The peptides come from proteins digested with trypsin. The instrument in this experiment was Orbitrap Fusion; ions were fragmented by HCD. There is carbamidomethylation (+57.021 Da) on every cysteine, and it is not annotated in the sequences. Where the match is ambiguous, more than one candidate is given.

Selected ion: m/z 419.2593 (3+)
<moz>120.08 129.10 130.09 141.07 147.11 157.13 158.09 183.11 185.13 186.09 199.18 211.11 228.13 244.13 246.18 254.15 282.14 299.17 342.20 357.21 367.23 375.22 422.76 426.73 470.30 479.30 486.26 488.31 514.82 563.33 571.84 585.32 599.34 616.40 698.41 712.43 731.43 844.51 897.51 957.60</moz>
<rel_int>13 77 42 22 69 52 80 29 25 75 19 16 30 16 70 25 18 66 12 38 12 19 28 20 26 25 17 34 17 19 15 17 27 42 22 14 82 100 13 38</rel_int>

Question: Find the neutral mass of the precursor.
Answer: With 1.00728 as the proton mass, (m/z − 1.00728) × 3 = 1254.756 Da.

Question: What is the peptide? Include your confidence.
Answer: {"INALLDKLEVK": "99%"}

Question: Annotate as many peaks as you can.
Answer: {"y7": 844.51, "y6": 731.43, "internal NA-CO": 158.09, "y1-H2O": 129.10, "internal NA": 186.09, "y2": 246.18, "y1": 147.11, "b3": 299.17, "internal AL-CO": 157.13, "y5": 616.40, "y1-NH3": 130.09, "y3-H2O": 357.21, "y8": 957.60, "y4": 488.31, "b2": 228.13, "y7²⁺": 422.76, "y4-H2O": 470.30, "internal AL": 185.13, "y8²⁺": 479.30, "y3": 375.22, "y10-NH3²⁺": 563.33, "b3-NH3": 282.14, "y9²⁺": 514.82, "internal DKLE": 486.26, "b2-NH3": 211.11, "internal DK": 244.13, "y10²⁺": 571.84, "internal LLD": 342.20}

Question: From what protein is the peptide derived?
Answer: Acetylglutamate kinase (argB, A0AA86ANW1, Sulfurospirillum multivorans), residues 68 to 78.